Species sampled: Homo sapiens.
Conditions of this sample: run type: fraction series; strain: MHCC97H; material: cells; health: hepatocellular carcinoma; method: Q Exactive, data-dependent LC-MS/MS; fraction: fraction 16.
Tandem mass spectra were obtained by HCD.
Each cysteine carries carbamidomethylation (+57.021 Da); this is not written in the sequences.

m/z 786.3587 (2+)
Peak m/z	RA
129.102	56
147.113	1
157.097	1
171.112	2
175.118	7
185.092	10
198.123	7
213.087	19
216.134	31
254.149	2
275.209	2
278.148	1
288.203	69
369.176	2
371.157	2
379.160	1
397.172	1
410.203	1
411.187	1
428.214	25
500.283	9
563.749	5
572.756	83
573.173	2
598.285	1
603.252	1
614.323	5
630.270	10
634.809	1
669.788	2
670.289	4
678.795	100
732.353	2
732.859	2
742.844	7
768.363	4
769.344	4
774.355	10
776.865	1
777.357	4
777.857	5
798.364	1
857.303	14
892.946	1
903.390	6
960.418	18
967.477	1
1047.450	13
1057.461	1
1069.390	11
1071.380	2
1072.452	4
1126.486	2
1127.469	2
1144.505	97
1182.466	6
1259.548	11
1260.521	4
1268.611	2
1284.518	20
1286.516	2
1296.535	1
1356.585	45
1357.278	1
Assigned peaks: {"175.118": "y1+", "288.203": "y2+", "500.283": "y4+", "614.323": "y5+", "774.355": "y6+", "903.390": "y7+", "960.418": "y8+", "1047.450": "y9+", "1144.505": "y10+", "572.756": "y10++", "630.270": "y11++", "1356.585": "y12+", "678.795": "y12++", "742.844": "y13++", "216.134": "b2+", "428.214": "b4+", "798.364": "b8+", "1284.518": "b12+", "1126.486": "y10-H2O+", "1127.469": "y10-NH3+", "563.749": "y10-H2O++", "669.788": "y12-H2O++", "670.289": "y12-NH3++", "198.123": "b2-H2O+", "410.203": "b4-H2O+", "411.187": "b4-NH3+", "777.357": "precursor-H2O++", "157.097": "PS-CO internal", "185.092": "PS internal", "213.087": "PD internal", "371.157": "PSGE internal", "397.172": "PDPS internal", "777.857": "precursor-H2O++ 13C"}
Assignment: SKPDPSGECNPDLR
Match confidence: 0.99
Chemical formula: C63H102N20O25S; Precursor error: -1.1 ppm; Share of listed intensity explained: 81%; Source protein: Histone-binding protein RBBP4 (RBBP4, Q09028); Residues: 159-172; Precursor neutral mass: 1570.703 Da; Order not fixed by the main ion series: P11-D12